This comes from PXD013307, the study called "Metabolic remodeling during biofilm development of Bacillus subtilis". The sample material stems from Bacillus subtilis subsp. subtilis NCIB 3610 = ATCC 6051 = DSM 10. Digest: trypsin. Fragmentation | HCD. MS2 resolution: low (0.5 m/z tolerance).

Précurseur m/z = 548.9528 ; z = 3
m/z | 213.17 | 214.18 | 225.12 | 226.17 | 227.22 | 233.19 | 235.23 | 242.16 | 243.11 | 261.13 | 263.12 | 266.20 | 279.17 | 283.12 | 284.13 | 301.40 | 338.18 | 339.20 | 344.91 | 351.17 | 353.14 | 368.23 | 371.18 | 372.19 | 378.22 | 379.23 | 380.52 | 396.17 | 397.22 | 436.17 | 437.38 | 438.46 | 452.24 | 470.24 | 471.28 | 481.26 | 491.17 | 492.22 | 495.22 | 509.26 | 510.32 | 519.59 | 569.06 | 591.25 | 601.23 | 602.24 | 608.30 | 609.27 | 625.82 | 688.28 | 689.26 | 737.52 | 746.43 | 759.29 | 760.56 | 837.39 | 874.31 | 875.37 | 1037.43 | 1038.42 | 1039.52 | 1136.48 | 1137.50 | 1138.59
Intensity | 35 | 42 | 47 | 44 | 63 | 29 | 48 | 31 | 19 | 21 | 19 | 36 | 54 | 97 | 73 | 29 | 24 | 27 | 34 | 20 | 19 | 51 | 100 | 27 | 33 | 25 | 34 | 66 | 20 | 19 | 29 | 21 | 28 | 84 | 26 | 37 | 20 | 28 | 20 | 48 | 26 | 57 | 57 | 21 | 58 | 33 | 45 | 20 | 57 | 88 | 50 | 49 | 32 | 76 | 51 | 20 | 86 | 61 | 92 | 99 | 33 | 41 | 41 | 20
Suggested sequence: GPQIIVYDASMVSHK
Assignment confidence: confident
Next best: none found
Monoisotopic mass: 1643.8341 Da
Explained intensity: 53%
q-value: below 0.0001
Protein: Putative aminopeptidase YsdC (ysdC, P94521)
Position in protein: 259-273
Species: Bacillus subtilis
Neutral mass: 1643.837 Da
Residues the ladder does not order: G1-Q3, H14-K15
Matched peaks: 371.18 y3 | 283.12 b3 | 1037.43 y9 | 688.28 y6 | 874.31 y8 | 470.24 y4 | 759.29 y7 | 284.13 y2 | 396.17 b4 | 875.37 y8 13C | 601.23 y5 | 519.59 y9^2 | 569.06 y10^2 | 689.26 y6 13C | 509.26 b5 | 608.30 b6 | 1136.48 y10 | 380.52 y7^2 | 301.40 y5^2 | 452.24 y4-H2O | 492.22 b5-NH3 | 372.19 y3 13C | 471.28 y4 13C | 591.25 b6-NH3 | 397.22 b4 13C | 609.27 b6 13C | 491.17 b5-H2O | 353.14 y3-H2O